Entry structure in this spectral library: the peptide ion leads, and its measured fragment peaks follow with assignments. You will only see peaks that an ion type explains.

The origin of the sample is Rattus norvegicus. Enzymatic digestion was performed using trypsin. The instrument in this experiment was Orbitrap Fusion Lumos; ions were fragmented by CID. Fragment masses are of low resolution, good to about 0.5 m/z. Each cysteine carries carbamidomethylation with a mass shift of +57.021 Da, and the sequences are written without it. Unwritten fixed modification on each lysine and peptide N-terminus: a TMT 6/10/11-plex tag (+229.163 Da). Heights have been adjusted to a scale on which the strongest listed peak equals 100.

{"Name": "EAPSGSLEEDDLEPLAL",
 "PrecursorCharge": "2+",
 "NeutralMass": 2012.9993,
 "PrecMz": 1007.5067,
 "peakList": [[1601.80, 100, "b13"], [1585.79, 5, "y15 isotope"], [1584.72, 16, "y15"], [1583.81, 9, "b13-H2O"], [1472.71, 22, "b12"], [1454.77, 9, "b12-H2O"], [1244.51, 7, "b10"], [1130.45, 5, "b9 isotope"], [1129.55, 7, "b9"], [1000.49, 5, "b8"], [998.59, 7, "precursor-H2O++"], [871.38, 10, "b7"], [542.30, 7, "y5"], [430.23, 14, "b2"], [414.27, 21, "y4 isotope"], [413.21, 57, "y4"], [359.20, 6, "b1"]]}
Posterior probability: 99%

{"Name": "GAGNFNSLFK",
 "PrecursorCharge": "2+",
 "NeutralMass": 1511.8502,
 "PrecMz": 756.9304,
 "peakList": [[1155.63, 17, "y8"], [1137.62, 24, "b9"], [990.57, 17, "b8"], [984.57, 17, "y6"], [837.45, 12, "y5"], [790.46, 13, "b6"], [748.22, 100, "precursor-H2O++"], [723.64, 31, "y4"], [529.26, 19, "b4"], [523.34, 24, "y2"], [376.28, 29, "y1"]]}
Posterior probability: 99%

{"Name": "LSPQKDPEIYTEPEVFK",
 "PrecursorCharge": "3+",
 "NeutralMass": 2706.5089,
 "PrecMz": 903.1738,
 "peakList": [[1581.87, 19, "y11 isotope"], [1580.92, 18, "y11"], [1241.73, 8, "y8"], [1183.41, 8, "y16++"], [1139.98, 16, "y15++"], [1127.81, 10, "b6"], [1078.63, 12, "y7"], [977.71, 8, "y6"], [930.51, 29, "b12++"], [921.77, 16, "b12-H2O++"], [866.10, 6, "b11++"], [857.24, 10, "b11-H2O++"], [848.48, 41, "y5 or y12++"], [815.63, 16, "b10++"], [677.53, 17, "b8++"], [622.41, 5, "y3"], [564.47, 100, "b6++"], [523.30, 6, "y2"], [376.31, 6, "y1"]]}
Posterior probability: 99%

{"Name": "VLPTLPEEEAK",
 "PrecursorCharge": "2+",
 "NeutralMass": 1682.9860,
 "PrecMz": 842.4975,
 "peakList": [[1355.86, 26, "y10"], [1243.74, 9, "y9 isotope"], [1242.72, 100, "y9"], [1237.70, 8, "b9"], [1224.68, 6, "y9-H2O"], [1145.51, 13, "y8"], [1108.57, 6, "b8"], [1044.51, 8, "y7"], [979.59, 8, "b7"], [931.48, 52, "y6"], [833.55, 10, "precursor-H2O++"], [753.47, 25, "b5"], [735.45, 8, "b5-H2O"], [725.52, 6, "a5"], [705.33, 7, "y4"], [640.37, 7, "b4"], [621.64, 10, "y9++"], [576.32, 6, "y3"], [447.23, 7, "y2"], [442.33, 33, "b2"], [376.29, 9, "y1"], [329.19, 21, "b1"], [301.24, 7, "a1"]]}
Posterior probability: 99%